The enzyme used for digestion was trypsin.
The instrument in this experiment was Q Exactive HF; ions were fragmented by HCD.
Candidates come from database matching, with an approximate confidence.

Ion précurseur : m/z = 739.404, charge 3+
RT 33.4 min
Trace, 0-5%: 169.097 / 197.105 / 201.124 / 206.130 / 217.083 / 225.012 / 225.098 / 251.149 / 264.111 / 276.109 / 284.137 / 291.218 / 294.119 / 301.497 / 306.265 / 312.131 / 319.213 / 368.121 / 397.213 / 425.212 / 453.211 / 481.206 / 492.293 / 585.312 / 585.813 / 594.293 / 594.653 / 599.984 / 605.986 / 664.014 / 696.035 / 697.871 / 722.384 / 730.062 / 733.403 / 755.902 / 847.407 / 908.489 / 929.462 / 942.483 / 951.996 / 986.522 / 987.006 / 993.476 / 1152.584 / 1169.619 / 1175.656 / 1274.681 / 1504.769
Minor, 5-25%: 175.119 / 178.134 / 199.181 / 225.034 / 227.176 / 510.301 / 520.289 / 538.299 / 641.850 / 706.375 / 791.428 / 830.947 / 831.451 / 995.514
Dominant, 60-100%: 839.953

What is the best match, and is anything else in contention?
LLSSHPAVEIGAVTAHSSAGRR
Est. probability: 99%

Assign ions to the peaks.
169.10 -> PA internal; 175.12 -> y1+; 197.11 -> SH-CO internal; 199.18 -> a2+; 201.12 -> LS internal; 225.10 -> SH internal; 227.18 -> b2+; 294.12 -> SSH-H2O internal; 312.13 -> SSH internal; 425.21 -> LSSH internal; 510.30 -> a5+; 520.29 -> b5-H2O+; 538.30 -> b5+; 585.31 -> y12++; 585.81 -> y12++ isotope; 641.85 -> y13++; 664.01 -> y20+++; 697.87 -> y14-NH3++; 706.38 -> b7+; 733.40 -> precursor-H2O+++; 755.90 -> y15++; 791.43 -> y16++; 830.95 -> y17-H2O++; 831.45 -> y17-NH3++; 839.95 -> y17++; 908.49 -> y18++; 942.48 -> y9+; 952.00 -> y19++; 986.52 -> y20-H2O++; 987.01 -> y20-NH3++; 995.51 -> y20++; 1152.58 -> y12-NH3+; 1169.62 -> y12+; 1175.66 -> b12+